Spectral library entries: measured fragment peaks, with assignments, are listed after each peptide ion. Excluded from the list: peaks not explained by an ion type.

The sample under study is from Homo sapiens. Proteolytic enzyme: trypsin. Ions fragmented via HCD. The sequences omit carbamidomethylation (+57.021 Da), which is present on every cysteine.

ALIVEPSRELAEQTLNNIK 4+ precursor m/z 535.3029
101.0714 : 14 "imm(Q)"
102.0554 : 15 "imm(E)"
129.1025 : 12 "y(1)-18"
130.0862 : 8 "y(1)-17"
147.1126 : 13 "y(1)"
157.1336 : 100 "a(2)"
185.1287 : 62 "b(2)"
185.1648 : 61 "int IV-28"
199.1806 : 10 "int LI-28"
201.0868 : 7 "int AE"
201.1233 : 32 "int VE-28"
213.1598 : 36 "int IV"
227.1750 : 7 "int LI"
229.0931 : 13 "int NN"
229.1180 : 18 "int VE"
260.1968 : 7 "y(2)"
298.2125 : 26 "b(3)"
342.1757 : 8 "int LNN"
374.2381 : 8 "y(3)"
406.7307 : 6 "y(7)-18^2"
471.2536 : 10 "y(4)-17"
488.2831 : 37 "y(4)"
601.3668 : 37 "y(5)"
654.3535 : 10 "int PSRELA"
702.4160 : 39 "y(6)"
797.9310 : 39 "y(14)-18^2"
806.9368 : 39 "y(14)^2"
813.4487 : 10 "y(7)-17"
862.4530 : 23 "y(15)-18^2"
871.4532 : 15 "y(15)^2"
912.4747 : 15 "y(16)-17^2"
920.9841 : 7 "y(16)^2"
Confidence in the match: high

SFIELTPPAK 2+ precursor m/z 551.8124
120.0814 : 14 "imm(F)"
129.1027 : 4 "y(1)-18"
130.0868 : 2 "y(1)-17"
147.1133 : 4 "y(1)"
169.0978 : 1 "int PA"
171.1136 : 2 "int TP-28"
195.1133 : 2 "int PP"
199.1085 : 2 "int TP"
207.1134 : 100 "a(2)"
215.1397 : 14 "int LT"
218.1505 : 3 "y(2)"
225.1241 : 1 "int IE-18"
235.1082 : 41 "b(2)"
243.1346 : 18 "int IE"
266.1507 : 5 "int PPA"
297.1931 : 2 "y(3)-18"
315.2034 : 17 "y(3)"
330.1838 : 3 "b(3)-18"
348.1925 : 6 "b(3)"
356.2183 : 2 "int IEL"
394.2457 : 14 "y(4)-18"
412.2565 : 97 "y(4)"
449.2392 : 2 "a(4)"
459.2253 : 3 "b(4)-18"
477.2340 : 3 "b(4)"
495.2932 : 5 "y(5)-18"
513.3046 : 19 "y(5)"
608.3774 : 8 "y(6)-18"
626.3890 : 19 "y(6)"
737.4198 : 9 "y(7)-18"
755.4313 : 31 "y(7)"
850.5045 : 2 "y(8)-18"
868.5150 : 16 "y(8)"
Confidence in the match: high

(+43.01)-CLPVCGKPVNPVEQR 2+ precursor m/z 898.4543
133.0424 : 8 "imm(C(cam))"
169.1342 : 17 "int PV-28"
175.1192 : 25 "y(1)"
176.0487 : 6 "a(1)"
186.1232 : 5 "int GK"
197.1279 : 9 "int PV"
204.0435 : 49 "b(1)"
303.1772 : 8 "y(2)"
317.1272 : 33 "b(2)"
346.1539 : 20 "int CGK"
357.1594 : 21 "int PVC"
414.1826 : 11 "b(3)"
542.2750 : 34 "int PVCGK"
628.3374 : 9 "y(5)"
740.3898 : 60 "y(13)^2"
742.3812 : 19 "y(6)"
889.9338 : 6 "parent-17^2"
938.5048 : 100 "y(8)"
1123.6141 : 28 "y(10)"
1283.6428 : 20 "y(11)"
1479.7736 : 52 "y(13)"
Confidence in the match: high